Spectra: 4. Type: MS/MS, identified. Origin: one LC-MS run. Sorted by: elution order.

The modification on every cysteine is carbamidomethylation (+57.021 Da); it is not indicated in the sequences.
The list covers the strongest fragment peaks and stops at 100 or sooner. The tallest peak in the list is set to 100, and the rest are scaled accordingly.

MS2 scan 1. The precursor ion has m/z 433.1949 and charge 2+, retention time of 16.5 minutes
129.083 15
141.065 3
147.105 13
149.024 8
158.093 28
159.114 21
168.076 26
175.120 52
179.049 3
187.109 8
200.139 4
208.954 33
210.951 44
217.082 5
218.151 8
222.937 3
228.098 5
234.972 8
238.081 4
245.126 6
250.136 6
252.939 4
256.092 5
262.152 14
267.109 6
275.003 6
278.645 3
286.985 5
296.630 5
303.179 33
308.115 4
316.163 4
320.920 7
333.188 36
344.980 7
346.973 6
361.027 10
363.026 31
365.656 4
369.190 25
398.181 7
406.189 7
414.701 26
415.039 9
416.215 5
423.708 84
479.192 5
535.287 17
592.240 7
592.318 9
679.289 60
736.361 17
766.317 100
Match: VSSCEQR
Estimated confidence: 0.95
Mods: only the fixed ones | Matched intensity: 35% | Source protein: Palladin (PALLD, Q8WX93) | Precursor neutral mass: 864.375 Da | Order not shown by the fragments: C4-E5
Peaks accounted for:
  158.093 y1-NH3
  159.114 a2
  175.120 y1
  187.109 b2
  296.630 y4++
  303.179 y2
  679.289 y5
  766.317 y6

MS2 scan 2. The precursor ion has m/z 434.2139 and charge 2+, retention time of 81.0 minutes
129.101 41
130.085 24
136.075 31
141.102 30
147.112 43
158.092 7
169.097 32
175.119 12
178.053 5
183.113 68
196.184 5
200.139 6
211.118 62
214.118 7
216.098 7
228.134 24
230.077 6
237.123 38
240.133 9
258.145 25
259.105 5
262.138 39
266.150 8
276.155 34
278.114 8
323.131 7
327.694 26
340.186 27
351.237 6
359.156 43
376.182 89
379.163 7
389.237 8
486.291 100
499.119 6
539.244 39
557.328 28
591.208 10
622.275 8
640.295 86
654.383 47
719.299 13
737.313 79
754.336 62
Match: LNTYNDK
Estimated confidence: 0.99
Mods: none | Matched intensity: 50% | Source protein: Collagen alpha-1(XII) chain (COL12A1, Q99715) | Precursor neutral mass: 866.413 Da | Order not shown by the fragments: none
Peaks accounted for:
  129.101 y1-H2O
  130.085 y1-NH3
  136.075 Y immonium
  147.112 y1
  200.139 a2
  216.098 internal NT
  228.134 b2
  230.077 internal ND
  262.138 y2
  278.114 internal YN
  359.156 y3-NH3
  376.182 y3
  379.163 internal NTY
  539.244 y4
  640.295 y5
  737.313 y6-NH3
  754.336 y6

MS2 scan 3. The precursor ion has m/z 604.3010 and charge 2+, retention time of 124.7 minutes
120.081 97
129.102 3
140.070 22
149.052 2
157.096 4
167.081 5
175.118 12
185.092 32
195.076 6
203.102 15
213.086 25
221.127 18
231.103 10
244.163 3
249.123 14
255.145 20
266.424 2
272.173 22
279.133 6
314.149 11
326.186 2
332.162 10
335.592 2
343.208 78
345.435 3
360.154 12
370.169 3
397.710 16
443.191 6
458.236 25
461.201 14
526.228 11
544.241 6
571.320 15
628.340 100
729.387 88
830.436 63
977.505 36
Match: ETFTTGLDAPR
Estimated confidence: 0.99
Mods: none | Matched intensity: 80% | Source protein: Tenascin (TNC, P24821) | Precursor neutral mass: 1206.587 Da | Order not shown by the fragments: E1-T2
Peaks accounted for:
  120.081 F immonium
  175.118 y1
  203.102 a2
  213.086 b2-H2O
  221.127 internal TF-CO
  249.123 internal TF
  255.145 y2-NH3
  272.173 y2
  343.208 y3
  360.154 b3-H2O
  458.236 y4
  461.201 b4-H2O
  571.320 y5
  628.340 y6
  729.387 y7
  830.436 y8
  977.505 y9

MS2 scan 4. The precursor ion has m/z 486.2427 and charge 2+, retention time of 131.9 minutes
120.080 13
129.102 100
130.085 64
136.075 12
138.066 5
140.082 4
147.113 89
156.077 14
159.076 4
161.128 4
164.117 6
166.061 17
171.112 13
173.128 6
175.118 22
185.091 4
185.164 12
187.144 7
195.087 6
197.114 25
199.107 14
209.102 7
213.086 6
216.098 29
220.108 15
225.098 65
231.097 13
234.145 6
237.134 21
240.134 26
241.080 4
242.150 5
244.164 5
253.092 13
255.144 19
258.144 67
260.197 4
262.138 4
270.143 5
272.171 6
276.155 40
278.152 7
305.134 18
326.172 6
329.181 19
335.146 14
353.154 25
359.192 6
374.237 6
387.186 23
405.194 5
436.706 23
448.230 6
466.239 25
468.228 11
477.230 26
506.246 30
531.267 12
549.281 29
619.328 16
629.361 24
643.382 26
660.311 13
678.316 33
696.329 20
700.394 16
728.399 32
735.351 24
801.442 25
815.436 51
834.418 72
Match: HSQLTEEK
Estimated confidence: 0.99
Mods: none | Matched intensity: 55% | Source protein: Myosin-11 (MYH11, P35749) | Precursor neutral mass: 970.471 Da | Order not shown by the fragments: none
Peaks accounted for:
  129.102 y1-H2O
  130.085 y1-NH3
  147.113 y1
  213.086 internal TE-H2O
  216.098 internal SQ
  225.098 b2
  231.097 internal TE
  242.150 internal QL
  258.144 y2-H2O
  276.155 y2
  329.181 internal SQL
  335.146 b3-H2O
  353.154 b3
  387.186 y3-H2O
  405.194 y3
  448.230 b4-H2O
  466.239 b4
  506.246 y4
  549.281 b5-H2O
  619.328 y5
  678.316 b6-H2O
  696.329 b6
  834.418 y7

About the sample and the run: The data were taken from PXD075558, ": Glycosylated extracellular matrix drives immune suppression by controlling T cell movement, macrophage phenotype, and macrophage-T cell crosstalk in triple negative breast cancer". The material is from Homo sapiens. Digest: trypsin. Analysis was carried out on Q Exactive.